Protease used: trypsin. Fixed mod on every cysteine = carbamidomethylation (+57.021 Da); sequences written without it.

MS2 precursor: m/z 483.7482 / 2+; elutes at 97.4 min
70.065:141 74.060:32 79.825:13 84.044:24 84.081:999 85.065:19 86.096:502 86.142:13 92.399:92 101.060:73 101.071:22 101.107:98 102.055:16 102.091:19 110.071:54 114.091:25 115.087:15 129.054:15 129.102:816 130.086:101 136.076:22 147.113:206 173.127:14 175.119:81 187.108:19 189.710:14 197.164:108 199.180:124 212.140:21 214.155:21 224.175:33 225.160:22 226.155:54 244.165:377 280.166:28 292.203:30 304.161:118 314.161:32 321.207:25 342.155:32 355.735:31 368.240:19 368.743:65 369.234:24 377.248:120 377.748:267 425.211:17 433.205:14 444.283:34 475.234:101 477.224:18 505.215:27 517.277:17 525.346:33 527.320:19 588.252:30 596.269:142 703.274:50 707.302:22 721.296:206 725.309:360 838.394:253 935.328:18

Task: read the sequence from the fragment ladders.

The precursor, m/z 483.7482 with charge state 2+, has neutral mass 965.482 Da.

Starting from water plus a proton (19.018), the y series reads from the C-terminus:
y1 175.119: +156.101 = R
y2 304.161: +129.042 = E
y3 433.205: +129.044 = E
y4 596.269: +163.064 = Y
y5 725.309: +129.040 = E
y6 838.394: +113.085 = L/I
From the last y ion to the intact peptide (MH+): 128.10 = K

Record: peptide KLEYEER, matched; mass 965.482 Da, calculated. Note that the steps do not separate L from I.

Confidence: 99%
Ion assignments: [(84.044, "imm E-18"), (84.081, "imm K-17"), (86.096, "imm L/I"), (101.107, "a1"), (102.055, "imm E"), (136.076, "imm Y"), (175.119, "y1"), (224.175, "b2-18"), (225.160, "b2-17"), (304.161, "y2"), (433.205, "y3"), (475.234, "precursor-17^2+"), (596.269, "y4"), (707.302, "y5-18"), (725.309, "y5"), (838.394, "y6")]